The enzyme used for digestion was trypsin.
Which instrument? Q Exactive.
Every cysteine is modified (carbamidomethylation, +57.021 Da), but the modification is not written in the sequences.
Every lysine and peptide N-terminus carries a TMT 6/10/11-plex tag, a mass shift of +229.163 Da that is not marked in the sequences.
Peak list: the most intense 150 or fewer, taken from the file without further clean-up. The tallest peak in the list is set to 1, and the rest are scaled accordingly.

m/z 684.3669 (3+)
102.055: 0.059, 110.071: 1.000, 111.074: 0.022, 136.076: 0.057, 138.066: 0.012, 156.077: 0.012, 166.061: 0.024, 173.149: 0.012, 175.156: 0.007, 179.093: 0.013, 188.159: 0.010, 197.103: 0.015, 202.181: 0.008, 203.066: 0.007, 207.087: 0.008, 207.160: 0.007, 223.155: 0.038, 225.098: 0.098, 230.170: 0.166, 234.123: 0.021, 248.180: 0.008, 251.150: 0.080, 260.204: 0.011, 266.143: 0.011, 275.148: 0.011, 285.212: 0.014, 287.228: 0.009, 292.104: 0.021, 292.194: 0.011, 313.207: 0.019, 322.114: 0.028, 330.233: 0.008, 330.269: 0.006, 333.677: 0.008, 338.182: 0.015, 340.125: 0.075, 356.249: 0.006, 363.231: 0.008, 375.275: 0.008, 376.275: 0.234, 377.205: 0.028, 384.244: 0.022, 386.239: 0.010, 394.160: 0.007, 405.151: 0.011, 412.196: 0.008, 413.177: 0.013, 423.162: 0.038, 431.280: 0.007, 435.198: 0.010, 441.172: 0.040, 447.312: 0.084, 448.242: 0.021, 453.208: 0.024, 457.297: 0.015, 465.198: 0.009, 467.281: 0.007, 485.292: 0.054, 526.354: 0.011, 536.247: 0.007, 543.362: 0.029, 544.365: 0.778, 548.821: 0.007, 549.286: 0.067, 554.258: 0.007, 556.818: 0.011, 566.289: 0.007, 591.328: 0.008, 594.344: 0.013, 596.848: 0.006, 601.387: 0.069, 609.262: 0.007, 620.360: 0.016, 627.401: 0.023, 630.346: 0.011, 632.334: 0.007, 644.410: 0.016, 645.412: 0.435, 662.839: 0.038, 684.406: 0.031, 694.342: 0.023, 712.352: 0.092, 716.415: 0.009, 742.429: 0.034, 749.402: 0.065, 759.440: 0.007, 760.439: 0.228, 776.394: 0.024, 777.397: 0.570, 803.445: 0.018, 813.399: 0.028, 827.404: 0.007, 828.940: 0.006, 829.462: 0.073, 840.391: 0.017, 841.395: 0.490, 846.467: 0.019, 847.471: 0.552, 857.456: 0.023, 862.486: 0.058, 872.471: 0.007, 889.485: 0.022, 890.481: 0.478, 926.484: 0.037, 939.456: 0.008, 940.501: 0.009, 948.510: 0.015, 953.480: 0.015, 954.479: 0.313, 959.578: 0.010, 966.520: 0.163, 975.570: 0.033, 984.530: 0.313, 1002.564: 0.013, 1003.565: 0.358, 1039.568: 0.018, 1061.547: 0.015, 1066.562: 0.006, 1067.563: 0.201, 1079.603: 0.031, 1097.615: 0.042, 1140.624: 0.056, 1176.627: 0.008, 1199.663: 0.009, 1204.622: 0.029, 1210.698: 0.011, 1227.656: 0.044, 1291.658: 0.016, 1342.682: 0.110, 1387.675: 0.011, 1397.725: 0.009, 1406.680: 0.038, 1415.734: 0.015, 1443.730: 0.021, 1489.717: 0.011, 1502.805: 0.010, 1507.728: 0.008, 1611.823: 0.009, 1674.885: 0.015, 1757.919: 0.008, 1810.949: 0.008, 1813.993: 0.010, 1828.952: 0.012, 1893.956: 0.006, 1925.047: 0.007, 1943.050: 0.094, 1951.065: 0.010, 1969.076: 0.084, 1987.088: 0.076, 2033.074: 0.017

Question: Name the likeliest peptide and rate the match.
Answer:
#1 M[+15.9949]ATYEILHSDTPAK, probability 99%

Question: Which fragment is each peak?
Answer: 376.275 y1 +K, 447.312 y2 +A, 544.365 y3 +P, 645.412 y4 +T, 760.439 y5 +D, 847.471 y6 +S, 984.530 y7 +H, 1097.615 y8 +L, 1210.698 y9 +I, 1502.805 y11 +YE, 1674.885 y13 +AT, 377.205 b1 +M[+15.9949], 448.242 b2 +A, 549.286 b3 +T, 712.352 b4 +Y, 841.395 b5 +E, 954.479 b6 +I, 1067.563 b7 +L, 1204.622 b8 +H, 1291.658 b9 +S, 1406.680 b10 +D, 1507.728 b11 +T, 526.354 y3-H2O, 627.401 y4-H2O, 742.429 y5-H2O, 829.462 y6-H2O, 966.520 y7-H2O, 1079.603 y8-H2O, 596.848 y9-H2O^2, 828.940 y13-H2O^2, 384.244 b2-CH4SO, 485.292 b3-CH4SO, 694.342 b4-H2O, 777.397 b5-CH4SO, 890.481 b6-CH4SO, 1003.565 b7-CH4SO, 1140.624 b8-CH4SO, 1227.656 b9-CH4SO, 1342.682 b10-CH4SO, 1443.730 b11-CH4SO, 1489.717 b11-H2O, 1611.823 b13-CH4SO, 813.399 a5, 926.484 a6, 1039.568 a7, 1176.627 a8, 197.103 int. HS-CO, 203.066 int. SD, 207.087 int. HS-H2O, 223.155 int. LH-CO, 225.098 int. HS, 251.150 int. LH, 322.114 int. HSD-H2O, 338.182 int. LHS, 340.125 int. HSD, 394.160 int. TYE, 441.172 int. HSDT, 453.208 int. LHSD, 465.198 int. ATYE, 102.055 imm. E, 110.071 imm. H, 136.076 imm. Y, 230.170 tag ion, 111.074 imm. H M+1

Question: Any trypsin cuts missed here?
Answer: No.

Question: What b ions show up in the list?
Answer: b1, b2, b3, b4, b5, b6, b7, b8, b9, b10 and b11.

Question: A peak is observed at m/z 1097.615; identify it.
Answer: m/z 1097.615 is identified as y8, representing the last 8 residues (LHSDTPAK), charge 1+.